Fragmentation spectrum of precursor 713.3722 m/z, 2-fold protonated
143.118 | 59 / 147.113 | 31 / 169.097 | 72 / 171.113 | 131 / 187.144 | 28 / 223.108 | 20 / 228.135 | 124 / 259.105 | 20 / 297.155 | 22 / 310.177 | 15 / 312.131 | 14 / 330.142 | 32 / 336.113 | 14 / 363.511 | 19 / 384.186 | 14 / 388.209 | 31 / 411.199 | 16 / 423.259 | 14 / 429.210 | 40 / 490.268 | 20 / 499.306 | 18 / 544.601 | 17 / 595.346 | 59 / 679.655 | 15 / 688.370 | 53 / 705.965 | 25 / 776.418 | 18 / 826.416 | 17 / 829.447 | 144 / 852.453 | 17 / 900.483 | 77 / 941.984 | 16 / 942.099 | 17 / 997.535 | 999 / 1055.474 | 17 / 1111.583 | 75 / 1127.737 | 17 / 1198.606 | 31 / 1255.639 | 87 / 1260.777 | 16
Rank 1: VAGSNPASFTALYK (99%)
Modifications: none | Monoisotopic mass: 1424.7300 Da | Error: -0.1 ppm | Share of listed intensity explained: 84% | Source protein: MAGE family member A13 (Magea13, Q99PA7) | Location: 268-281 | Organism: Mus musculus | Precursor neutral mass: 1424.730 Da | Order not shown by the fragments: V1-A2, S8-F9, T10-A11
Annotation:
143.12,a2
147.11,y1
169.10,int. PA
171.11,b2
228.14,b3
259.11,int. GSN
297.16,b4-H2O
310.18,y2
330.14,int. AGSN
411.20,b5-H2O
423.26,y3
429.21,b5
490.27,y9-H2O^2+
595.35,y5
829.45,y7
900.48,y8
997.54,y9
1111.58,y10
1198.61,y11
1255.64,y12

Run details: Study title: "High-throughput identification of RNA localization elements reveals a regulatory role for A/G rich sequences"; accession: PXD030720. The sample was prepared from Mus musculus. Conditions of this sample: material: RNA pull-down eluate from differentiated neuronal cell lysate; extract: desthiobiotinylated RNA affinity purification. Digestion was done with trypsin. Measurements were performed with Q Exactive HF as the instrument. Fragment peaks have been charge-reduced to 1+ wherever their charge could be determined.